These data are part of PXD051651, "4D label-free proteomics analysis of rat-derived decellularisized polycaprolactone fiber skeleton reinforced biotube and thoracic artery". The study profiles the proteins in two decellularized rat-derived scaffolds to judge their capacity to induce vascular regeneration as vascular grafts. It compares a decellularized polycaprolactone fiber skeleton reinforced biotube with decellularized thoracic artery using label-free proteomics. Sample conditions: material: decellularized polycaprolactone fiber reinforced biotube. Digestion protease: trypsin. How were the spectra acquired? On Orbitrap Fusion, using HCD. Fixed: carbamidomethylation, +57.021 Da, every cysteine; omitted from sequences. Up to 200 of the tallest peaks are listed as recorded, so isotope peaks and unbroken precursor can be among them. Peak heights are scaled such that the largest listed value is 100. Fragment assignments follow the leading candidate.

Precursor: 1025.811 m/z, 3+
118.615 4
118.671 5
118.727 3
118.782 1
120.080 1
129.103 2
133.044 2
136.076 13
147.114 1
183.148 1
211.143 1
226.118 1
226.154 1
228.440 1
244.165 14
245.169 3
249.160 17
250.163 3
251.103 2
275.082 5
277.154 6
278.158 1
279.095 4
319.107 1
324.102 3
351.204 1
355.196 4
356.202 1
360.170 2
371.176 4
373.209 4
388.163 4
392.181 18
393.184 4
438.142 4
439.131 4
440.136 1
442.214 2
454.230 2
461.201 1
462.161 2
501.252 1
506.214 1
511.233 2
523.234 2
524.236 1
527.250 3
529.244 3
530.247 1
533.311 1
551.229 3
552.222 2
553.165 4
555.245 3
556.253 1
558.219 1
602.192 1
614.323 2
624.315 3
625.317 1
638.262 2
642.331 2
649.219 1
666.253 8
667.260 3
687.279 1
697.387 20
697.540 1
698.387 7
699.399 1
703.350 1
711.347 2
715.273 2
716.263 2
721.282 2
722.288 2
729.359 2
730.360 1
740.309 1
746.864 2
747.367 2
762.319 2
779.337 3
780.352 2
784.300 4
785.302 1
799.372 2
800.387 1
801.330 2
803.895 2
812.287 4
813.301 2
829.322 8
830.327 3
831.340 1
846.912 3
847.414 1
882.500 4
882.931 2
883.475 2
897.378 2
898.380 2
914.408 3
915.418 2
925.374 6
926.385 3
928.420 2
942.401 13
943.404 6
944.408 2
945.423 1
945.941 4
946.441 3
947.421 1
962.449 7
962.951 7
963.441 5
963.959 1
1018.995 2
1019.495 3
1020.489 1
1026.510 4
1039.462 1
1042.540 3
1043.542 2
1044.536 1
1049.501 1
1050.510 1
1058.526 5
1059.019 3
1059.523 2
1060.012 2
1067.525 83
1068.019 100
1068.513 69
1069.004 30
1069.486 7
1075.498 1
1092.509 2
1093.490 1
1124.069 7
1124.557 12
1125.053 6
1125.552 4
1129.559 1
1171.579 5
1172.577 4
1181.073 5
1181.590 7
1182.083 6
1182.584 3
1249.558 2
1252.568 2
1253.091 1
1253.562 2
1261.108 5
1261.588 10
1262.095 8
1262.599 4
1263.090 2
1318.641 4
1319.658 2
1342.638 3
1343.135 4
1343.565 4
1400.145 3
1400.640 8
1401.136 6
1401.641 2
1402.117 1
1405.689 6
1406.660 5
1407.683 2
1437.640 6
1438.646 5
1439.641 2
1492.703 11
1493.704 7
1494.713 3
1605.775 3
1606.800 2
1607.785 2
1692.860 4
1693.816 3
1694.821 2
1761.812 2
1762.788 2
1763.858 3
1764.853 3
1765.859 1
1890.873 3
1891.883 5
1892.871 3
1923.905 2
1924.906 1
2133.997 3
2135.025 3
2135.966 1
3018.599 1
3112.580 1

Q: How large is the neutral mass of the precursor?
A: 3074.411 Da, the result of (m/z minus 1.00728) times 3.

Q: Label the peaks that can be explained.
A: imm F (120.08), y1-H2O (129.10), imm C(cam) (133.04), imm Y (136.08), y1 (147.11), internal IP-CO (183.15), internal IP (211.14), internal PQ (226.12), y2-H2O (226.15), y2 (244.17), y2 13C (245.17), a2 (249.16), a2 13C (250.16), internal YD-CO (251.10), internal CN (275.08), b2 (277.15), b2 13C (278.16), internal YD (279.10), internal CAS (319.11), internal YC (324.10), y3-H2O (355.20), y3-H2O 13C (356.20), internal PLC (371.18), y3 (373.21), internal CNI (388.16), b3 (392.18), b3 13C (393.18), internal YCN (438.14), internal DYC (439.13), internal DYC 13C (440.14), internal PLCA (442.21), internal PQVE (454.23), a4 (527.25), internal PLCAS (529.24), internal PLCAS 13C (530.25), internal YCNI (551.23), b4 (555.25), b4 13C (556.25), internal YDYC (602.19), internal PLCASL (642.33), a5 (687.28), y6 (697.39), y6 13C (698.39), y12^2 (703.35), b5 (715.27), y13^2 (746.86), y13^2 13C (747.37), b6-NH3 (812.29), b6 (829.32), b6 13C (830.33), y15^2 (846.91), y15^2 13C (847.41), y8 (882.50), a7 (914.41), a7 13C (915.42), b7-NH3 (925.37), b7-NH3 13C (926.39), b7 (942.40), b7 13C (943.40), b7 13C2 (944.41), y17^2 (962.45), y17^2 13C (962.95), y18^2 (1019.00), y18^2 13C (1019.50), b8 (1039.46), y9 (1042.54), y9 13C (1043.54), y9 13C2 (1044.54), y19-H2O^2 (1058.53), y19-H2O^2 13C (1059.02), y19-H2O^2 13C2 (1059.52), y19^2 (1067.53), y19^2 13C (1068.02), y19^2 13C2 (1068.51), y20^2 (1124.07), y10 (1171.58), y10 13C (1172.58), y21^2 (1181.07), y22-NH3^2 (1252.57), y22^2 (1261.11), y11 (1318.64), y23^2 (1342.64), y23^2 13C (1343.14), y24^2 (1400.15), y24^2 13C (1400.64), y24^2 13C2 (1401.14), y24^2 13C3 (1401.64), y12 (1405.69), y13 (1492.70), y13 13C (1493.70), y13 13C2 (1494.71), y14 (1605.78), y15 (1692.86), y16 (1763.86), y16 13C (1764.85), y16 13C2 (1765.86), y17 (1923.91), y17 13C (1924.91), y19 (2134.00)

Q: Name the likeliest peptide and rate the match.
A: LYDYCNIPLCASLSSFECGKPQVEPK (confidence 0.99)

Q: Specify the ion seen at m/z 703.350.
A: The ion y12^2 gives the peak at m/z 703.350; it corresponds to the last 12 residues (SFECGKPQVEPK), charge 2+.

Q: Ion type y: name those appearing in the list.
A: y1, y2, y3, y6, y8, y9, y10, y11, y12, y13, y14, y15, y16, y17, y18, y19, y20, y21, y22, y23 and y24.

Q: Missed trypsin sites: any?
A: Zero missed sites.